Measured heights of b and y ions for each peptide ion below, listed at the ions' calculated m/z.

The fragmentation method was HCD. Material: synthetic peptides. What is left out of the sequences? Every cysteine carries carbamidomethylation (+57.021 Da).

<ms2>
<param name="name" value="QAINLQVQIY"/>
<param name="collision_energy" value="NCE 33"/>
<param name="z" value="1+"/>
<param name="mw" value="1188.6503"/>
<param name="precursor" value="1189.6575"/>
<masses>182.081 200.103 313.187 423.224 427.230 540.314 650.351 668.373 767.441 877.478 895.500 1008.584</masses>
<heights>22 48 73 12 100 73 52 52 22 27 8 10</heights>
<assignment>"y1+" "b2+" "b3+" "y3+" "b4+" "b5+" "y5+" "b6+" "b7+" "y7+" "b8+" "b9+"</assignment>
</ms2>

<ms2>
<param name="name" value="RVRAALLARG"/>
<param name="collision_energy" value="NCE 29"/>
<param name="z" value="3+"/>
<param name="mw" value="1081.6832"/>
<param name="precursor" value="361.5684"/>
<masses>206.643 208.634 232.140 242.161 256.177 265.176 277.680 303.178 334.222 336.214 390.764 412.278 414.264 416.262 426.282 463.798 529.346 600.383 671.420 780.520</masses>
<heights>31 6 6 5 7 3 7 49 18 13 39 15 8 100 37 28 42 18 15 1</heights>
<assignment>"b3++" "y4++" "y2+" "b4++" "b2+" "y5++" "b5++" "y3+" "b6++" "y7++" "b7++" "b3+" "y8++" "y4+" "b8++" "y9++" "y5+" "y6+" "y7+" "b7+"</assignment>
</ms2>

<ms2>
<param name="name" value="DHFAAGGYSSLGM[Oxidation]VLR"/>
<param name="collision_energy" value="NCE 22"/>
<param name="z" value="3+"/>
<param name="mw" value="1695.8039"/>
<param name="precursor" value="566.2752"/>
<masses>175.119 253.093 288.203 296.168 352.710 387.271 396.226 410.175 439.742 453.691 497.207 534.307 542.236 553.749 582.259 591.328 599.257 655.777 656.279 704.412 705.311 761.853 791.444 819.342 878.476 906.374 993.406</masses>
<heights>7 2 6 3 11 5 9 13 11 11 3 8 3 3 5 100 2 4 25 21 2 2 16 24 11 7 12</heights>
<assignment>"y1+" "b2+" "y2+" "y5++" "y6++" "y3+" "y7++" "b8++" "y8++" "b9++" "b10++" "y4+" "b5+" "b11++" "b12++" "y5+" "b6+" "b13++" "b7+" "y6+" "b14++" "b15++" "y7+" "b8+" "y8+" "b9+" "b10+"</assignment>
</ms2>

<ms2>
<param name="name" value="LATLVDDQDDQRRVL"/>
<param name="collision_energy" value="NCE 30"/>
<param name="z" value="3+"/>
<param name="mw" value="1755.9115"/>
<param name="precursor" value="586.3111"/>
<masses>185.128 286.176 336.219 387.271 393.733 399.260 515.275 572.789 630.302 671.431 679.837 736.379 786.458 786.902 813.416 822.421</masses>
<heights>24 11 11 1 6 1 24 26 46 4 100 41 2 95 9 39</heights>
<assignment>"b2+" "b3+" "y5++" "y3+" "y6++" "b4+" "y8++" "y9++" "y10++" "y5+" "y11++" "y12++" "y6+" "y13++" "b14++" "y14++"</assignment>
</ms2>

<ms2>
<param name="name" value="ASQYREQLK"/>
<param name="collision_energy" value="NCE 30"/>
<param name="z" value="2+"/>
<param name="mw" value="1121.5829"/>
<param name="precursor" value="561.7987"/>
<masses>147.113 159.076 260.197 287.135 388.255 432.204 450.198 482.764 488.746 526.280 606.299 673.399 735.342 836.462 863.401 964.521 976.485 1051.553</masses>
<heights>80 21 48 3 10 13 2 40 4 84 11 17 27 47 100 26 90 3</heights>
<assignment>"y1+" "b2+" "y2+" "b3+" "y3+" "b7++" "b4+" "y7++" "b8++" "y8++" "b5+" "y5+" "b6+" "y6+" "b7+" "y7+" "b8+" "y8+"</assignment>
</ms2>

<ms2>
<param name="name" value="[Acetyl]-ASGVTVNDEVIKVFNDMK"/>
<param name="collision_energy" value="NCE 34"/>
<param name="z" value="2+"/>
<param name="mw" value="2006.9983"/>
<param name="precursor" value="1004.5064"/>
<masses>147.113 201.087 258.108 278.153 357.177 393.180 458.225 507.223 557.293 654.292 669.342 726.364 753.360 775.898 826.422 875.956 881.455 904.467 915.405 947.983 994.539 1014.474 1093.607 1127.558 1222.650 1337.677 1354.721 1451.720 1550.788 1651.836</masses>
<heights>18 6 100 43 64 11 38 19 6 47 3 9 37 4 12 4 36 2 3 3 25 4 11 2 11 12 4 20 6 12</heights>
<assignment>"y1+" "b2+" "b3+" "y2+" "b4+" "y3+" "b5+" "y4+" "b6+" "y5+" "y11++" "y12++" "y6+" "y13++" "y14++" "y15++" "y7+" "y16++" "b9+" "y17++" "y8+" "b10+" "y9+" "b11+" "y10+" "y11+" "b13+" "y12+" "y13+" "y14+"</assignment>
</ms2>

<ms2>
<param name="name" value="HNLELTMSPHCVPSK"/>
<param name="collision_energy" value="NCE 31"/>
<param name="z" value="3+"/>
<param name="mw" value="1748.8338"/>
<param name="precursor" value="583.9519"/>
<masses>147.113 234.145 252.109 331.198 354.687 364.181 365.193 412.708 430.266 456.224 494.236 572.268 580.779 590.297 607.320 628.810 660.795 693.331 708.367 710.329 727.356 749.873 802.371 806.895 824.408 839.408 911.440 926.440 1042.481 1143.529</masses>
<heights>41 22 70 100 7 41 19 100 15 22 63 11 19 37 56 7 30 19 48 30 37 19 11 11 93 26 44 30 11 22</heights>
<assignment>"y1+" "y2+" "b2+" "y3+" "b6++" "y6++" "b3+" "y7++" "y4+" "y8++" "b4+" "y10++" "b10++" "y5+" "b5+" "y11++" "b11++" "y12++" "b6+" "b12++" "y6+" "y13++" "b14++" "y14++" "y7+" "b7+" "y8+" "b8+" "y9+" "y10+"</assignment>
</ms2>

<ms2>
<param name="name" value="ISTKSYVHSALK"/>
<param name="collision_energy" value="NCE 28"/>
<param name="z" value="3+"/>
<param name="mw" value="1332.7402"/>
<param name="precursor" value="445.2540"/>
<masses>147.113 201.123 260.197 278.166 327.700 331.234 418.266 452.748 458.748 502.264 516.795 517.298 537.783 555.325 567.319 594.325 610.835 654.393 680.361 779.430 817.457 904.489 1032.584 1074.558</masses>
<heights>17 13 6 11 2 4 21 7 6 7 23 14 16 20 32 6 100 9 4 5 9 32 3 4</heights>
<assignment>"y1+" "b2+" "y2+" "y5++" "y6++" "y3+" "y4+" "y8++" "b8++" "b9++" "y9++" "b5+" "b10++" "y5+" "y10++" "b11++" "y11++" "y6+" "b6+" "b7+" "y7+" "y8+" "y9+" "b10+"</assignment>
</ms2>

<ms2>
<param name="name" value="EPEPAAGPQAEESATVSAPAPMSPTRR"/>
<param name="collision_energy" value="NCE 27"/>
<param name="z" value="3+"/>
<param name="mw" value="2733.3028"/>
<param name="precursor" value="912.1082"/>
<masses>227.103 356.145 422.727 506.771 542.290 585.806 595.272 635.340 764.899 829.420 893.941 929.460 993.489 1042.016 1070.526 1106.045 1141.563 1190.090 1254.611</masses>
<heights>17 3 4 7 2 3 2 1 4 4 6 8 2 40 100 49 9 32 5</heights>
<assignment>"b2+" "b3+" "y7++" "y9++" "y10++" "y11++" "b6+" "y12++" "y15++" "y16++" "y17++" "y18++" "y19++" "y20++" "y21++" "y22++" "y23++" "y24++" "y25++"</assignment>
</ms2>

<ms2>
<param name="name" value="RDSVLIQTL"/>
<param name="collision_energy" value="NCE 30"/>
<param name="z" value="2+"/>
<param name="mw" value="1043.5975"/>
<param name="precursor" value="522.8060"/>
<masses>132.102 233.150 286.164 342.706 361.208 406.735 457.259 458.236 571.320 684.404 812.462 913.510</masses>
<heights>16 48 3 10 5 3 10 14 96 100 86 10</heights>
<assignment>"y1+" "y2+" "b5++" "b6++" "y3+" "b7++" "b8++" "b4+" "b5+" "b6+" "b7+" "b8+"</assignment>
</ms2>

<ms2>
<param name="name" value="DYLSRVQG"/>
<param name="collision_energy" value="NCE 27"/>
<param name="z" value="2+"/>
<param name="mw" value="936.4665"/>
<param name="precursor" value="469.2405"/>
<masses>204.098 279.098 303.166 330.195 392.182 411.727 431.725 459.267 546.299 635.315 659.383 734.383</masses>
<heights>3 40 1 5 5 1 1 6 69 6 100 8</heights>
<assignment>"y2+" "b2+" "y3+" "y6++" "b3+" "y7++" "b7++" "y4+" "y5+" "b5+" "y6+" "b6+"</assignment>
</ms2>

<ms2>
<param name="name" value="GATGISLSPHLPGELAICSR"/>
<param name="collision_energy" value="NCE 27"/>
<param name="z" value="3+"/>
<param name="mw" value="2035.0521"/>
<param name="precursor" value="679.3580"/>
<masses>129.066 230.114 262.151 287.135 400.219 422.182 487.251 501.755 535.266 558.298 566.311 600.335 606.303 626.827 675.353 687.367 718.869 719.387 751.404 775.411 818.927 848.429 875.469 903.980 905.451 954.504 1002.504 1115.588 1252.647 1349.699</masses>
<heights>4 9 1 12 13 5 4 13 7 3 1 3 9 12 31 1 22 20 1 16 100 2 17 32 4 9 56 5 1 2</heights>
<assignment>"b2+" "b3+" "y2+" "b4+" "b5+" "y3+" "b6+" "y9++" "y4+" "y10++" "b12++" "b7+" "y5+" "y11++" "y12++" "b8+" "y13++" "y6+" "b16++" "y14++" "y15++" "y7+" "y16++" "y17++" "y8+" "y18++" "y9+" "y10+" "y11+" "y12+"</assignment>
</ms2>

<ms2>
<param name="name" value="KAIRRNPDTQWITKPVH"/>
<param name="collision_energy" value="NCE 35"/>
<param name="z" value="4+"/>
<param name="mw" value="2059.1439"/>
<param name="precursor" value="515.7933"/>
<masses>156.077 200.139 255.145 291.174 347.716 351.537 352.198 370.238 394.223 441.235 456.249 476.278 480.293 504.785 526.802 527.627 555.309 581.341 590.831 602.676 635.699 661.349 683.871 694.425 740.413 790.936 854.984 880.504</masses>
<heights>100 4 6 4 2 1 62 2 4 7 4 25 9 3 9 3 2 28 72 3 1 5 39 5 7 4 5 1</heights>
<assignment>"y1+" "b2+" "y2+" "y5++" "y6++" "b9+++" "y3+" "b6++" "b10+++" "y11+++" "b11+++" "b8++" "y4+" "y8++" "b9++" "b13+++" "y9++" "y5+" "b10++" "b15+++" "b16+++" "y11++" "b11++" "y6+" "b12++" "b13++" "b14++" "y7+"</assignment>
</ms2>